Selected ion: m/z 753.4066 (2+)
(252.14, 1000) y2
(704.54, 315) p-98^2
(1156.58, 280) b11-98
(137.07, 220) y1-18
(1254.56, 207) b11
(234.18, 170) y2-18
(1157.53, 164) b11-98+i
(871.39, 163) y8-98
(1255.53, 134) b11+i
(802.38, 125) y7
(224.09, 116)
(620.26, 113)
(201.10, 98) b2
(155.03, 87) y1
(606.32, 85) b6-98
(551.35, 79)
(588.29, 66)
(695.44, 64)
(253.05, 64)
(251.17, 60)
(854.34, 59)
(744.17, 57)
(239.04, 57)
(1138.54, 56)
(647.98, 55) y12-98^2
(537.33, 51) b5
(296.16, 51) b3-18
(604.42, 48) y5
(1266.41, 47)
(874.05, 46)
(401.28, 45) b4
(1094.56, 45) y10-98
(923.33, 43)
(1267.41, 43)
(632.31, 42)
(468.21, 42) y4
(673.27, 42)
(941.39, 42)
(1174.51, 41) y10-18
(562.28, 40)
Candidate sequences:
* ISLSK[+8.0142]S[+79.9663]PTK[+8.0142]TDPK[+8.0142], probability 98%
Modifications: a heavy SILAC label on K5, phosphorylation on S6, a heavy SILAC label on K9 and a heavy SILAC label on K13
Theoretical neutral mass: 1504.7964 Da
Error: +1.5 ppm
Source protein: DBIRD complex subunit ZNF326 (ZNF326, Q5BKZ1)
Protein positions: 265-277
Order not shown by the fragments: I1-S2, L3-S4, P7-T8, T10-D11

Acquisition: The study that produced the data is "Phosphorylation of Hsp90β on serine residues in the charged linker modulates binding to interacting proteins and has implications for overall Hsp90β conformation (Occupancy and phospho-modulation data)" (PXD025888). The sample comes from Homo sapiens. Which instrument? Orbitrap Fusion. Fragments were measured at unit resolution, so match them within 0.5 m/z.